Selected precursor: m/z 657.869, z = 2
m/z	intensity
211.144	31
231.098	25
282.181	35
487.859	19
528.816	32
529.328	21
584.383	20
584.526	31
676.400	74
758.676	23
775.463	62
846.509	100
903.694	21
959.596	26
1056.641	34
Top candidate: EEPLAVSK(lac)LTR (0.70)
Fragment matches:
676.400 → y5
775.463 → y6
846.509 → y7
959.596 → y8
1056.641 → y9
528.816 → y9++
231.098 → a2
211.144 → internal PL
282.181 → internal PLA

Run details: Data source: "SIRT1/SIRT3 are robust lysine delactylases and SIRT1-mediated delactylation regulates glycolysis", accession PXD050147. Organism(s): Homo sapiens. Conditions of this sample: strain: HepG2; material: cells; health: hepatoblastoma; genotype: SIRT1 knockout; extract: lysine lactylation peptide enrichment (pan anti-Kla). The protease used was trypsin. Fragmentation by HCD; spectra measured on Q Exactive HF.